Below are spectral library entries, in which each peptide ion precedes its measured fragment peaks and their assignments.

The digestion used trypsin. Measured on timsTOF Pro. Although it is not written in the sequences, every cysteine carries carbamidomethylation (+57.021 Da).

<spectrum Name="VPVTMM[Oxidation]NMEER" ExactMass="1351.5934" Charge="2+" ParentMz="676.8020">
<mz>269.12 280.16 296.20 298.17 304.16 305.15 329.13 379.23 397.24 411.21 413.17 433.20 452.28 487.21 512.25 564.24 576.25 618.26 628.77 644.80 661.26 667.79 690.28 761.32 806.31 807.29 808.29 820.33 825.32 825.40 892.36 905.37 949.37 956.36 956.40 993.41 993.42 1039.39 1049.44 1057.41 1074.46 1092.47 1137.46 1138.46 1156.47 1171.51 1189.53 1214.58 1252.59 1253.53 1256.53 1260.62 1270.58 1352.59</mz>
<intensity>11 29 20 45 71 10 12 12 33 17 12 40 18 21 13 53 16 94 27 90 18 57 13 118 14 14 16 14 149 14 156 14 23 264 15 399 12 41 11 605 14 164 12 29 252 58 265 14 17 999 14 12 23 421</intensity>
<label>"" "int. PVT-H2O" "b3" "int. PVT" "y2" "" "" "b4-H2O" "b4" "" "" "y3" "" "" "" "y4" "int. PVTMM[Oxidation]" "y10-H2O++" "" "precursor-CH4SO++" "y5-NH3" "precursor-H2O++" "" "y6-CH4SO" "" "" "y6-NH3" "" "y6" "" "y7-CH4SO" "" "" "y7" "" "y8-CH4SO" "" "y8-H2O" "b9" "y8" "" "y9-CH4SO" "" "y9-H2O" "y9" "" "y10-CH4SO" "" "" "y10" "" "" "" "precursor"</label>
</spectrum>
Reliability: 0.99

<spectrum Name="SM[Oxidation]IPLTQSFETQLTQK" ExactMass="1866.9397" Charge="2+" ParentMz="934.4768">
<mz>230.11 235.07 284.16 312.13 314.11 329.22 348.16 376.17 376.22 431.21 441.25 443.23 445.21 489.30 510.26 512.25 527.28 558.29 559.29 617.36 620.36 624.31 627.29 631.34 641.34 655.83 659.34 674.35 696.31 700.79 718.41 738.88 752.39 753.91 760.87 761.96 787.40 808.45 818.94 819.40 830.43 848.45 874.43 903.43 904.45 916.47 916.98 925.96 926.47 936.42 994.52 1040.91 1081.54 1082.56 1146.59 1189.39 1209.60 1310.65 1331.66 1520.79 1633.87 1804.95 1851.82 1867.94</mz>
<intensity>18 46 17 19 18 20 73 18 33 17 24 19 64 26 17 19 34 33 29 17 20 30 24 16 20 38 50 17 45 31 43 21 64 20 17 19 87 22 34 30 21 70 17 17 23 28 19 42 82 53 32 22 52 67 19 18 38 106 17 999 153 47 43 601</intensity>
<label>"" "b2" "b3-CH4SO" "" "" "" "b3" "" "y3" "" "" "" "b4" "y4" "" "" "int. PLTQS" "b5" "" "y5" "" "" "" "" "b6-H2O" "y11++" "b6" "int. PLTQSF" "" "" "y6" "" "y13-NH3++" "" "" "" "b7" "y14-H2O++" "" "" "y7-NH3" "" "b8" "" "" "" "" "precursor-NH3++" "" "" "y8" "" "y9" "" "" "" "y10" "y11" "" "y13" "y14" "" "" "precursor"</label>
</spectrum>
Reliability: 0.99

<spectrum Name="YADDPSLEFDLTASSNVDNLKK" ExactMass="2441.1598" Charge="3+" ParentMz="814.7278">
<mz>235.11 309.20 341.14 350.13 427.21 465.16 502.33 502.77 528.28 544.20 588.82 589.32 599.27 617.36 652.72 654.00 689.32 691.66 698.68 698.88 725.31 730.69 731.36 734.33 744.33 762.33 783.17 784.13 803.36 806.11 808.72 809.38 830.48 864.11 891.37 897.46 897.96 903.44 909.91 917.50 919.52 956.47 989.54 1004.54 1005.53 1075.57 1087.54 1106.07 1153.46 1176.61 1204.92 1289.70 1551.80 1581.49 1627.44 1627.58 1680.83 1880.94 1978.00 2093.03 2190.04 2208.05 2279.08 2442.17</mz>
<intensity>37 25 27 60 59 182 76 53 25 27 60 61 37 34 27 40 42 25 49 27 31 26 25 25 35 118 26 33 32 30 66 81 63 27 169 25 31 32 25 161 32 40 73 64 83 163 29 26 39 189 26 69 73 50 163 46 100 78 999 147 126 646 201 268</intensity>
<label>"b2" "" "" "b3" "int. PSLE" "b4" "y4" "y9++" "" "b5-H2O" "y11++" "y11++ isotope" "" "y5" "" "" "" "" "" "" "" "" "" "a7" "" "b7" "" "" "" "" "precursor-H2O+++" "" "" "" "b8" "y16++" "y16++ isotope" "" "" "y8" "" "" "" "" "" "y10" "" "" "b10" "y11" "" "y12" "y14" "" "" "" "y15" "y17" "y18" "y19" "y20-H2O" "y20" "y21" "precursor"</label>
</spectrum>
Reliability: 0.99

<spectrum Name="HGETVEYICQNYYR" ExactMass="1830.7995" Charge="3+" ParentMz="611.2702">
<mz>238.15 293.11 312.20 396.07 404.24 407.16 411.46 426.16 426.18 434.67 465.22 467.43 480.80 481.27 484.21 493.15 493.44 494.21 501.24 502.51 506.24 524.24 532.24 549.16 556.12 556.20 561.20 574.93 594.26 599.26 605.91 606.00 615.18 615.29 616.26 617.27 625.29 632.30 635.27 653.29 655.32 663.27 672.29 690.97 699.27 710.29 718.29 740.34 743.35 749.24 760.86 776.42 788.36 816.35 817.35 819.37 852.23 884.38 886.35 901.42 903.37 929.43 1016.46 1507.60</mz>
<intensity>53 53 43 66 38 76 71 35 63 51 33 43 35 51 39 51 48 44 71 65 66 84 44 47 43 48 53 61 36 41 46 71 36 306 39 76 51 35 43 831 54 51 40 46 34 62 38 48 476 34 74 61 119 503 77 62 36 37 146 42 999 54 98 114</intensity>
<label>"" "" "" "" "" "b4-H2O" "" "" "" "" "b8++" "" "" "" "y3-NH3" "" "" "" "y3" "" "b5-H2O" "b5" "" "" "" "" "" "" "" "" "" "" "" "y4" "" "" "a6" "" "b6-H2O" "b6" "" "" "" "" "" "" "" "" "y5" "" "" "" "" "b7" "" "y12++" "" "" "y6-NH3" "" "y6" "b8" "y7" ""</label>
</spectrum>
Reliability: 0.99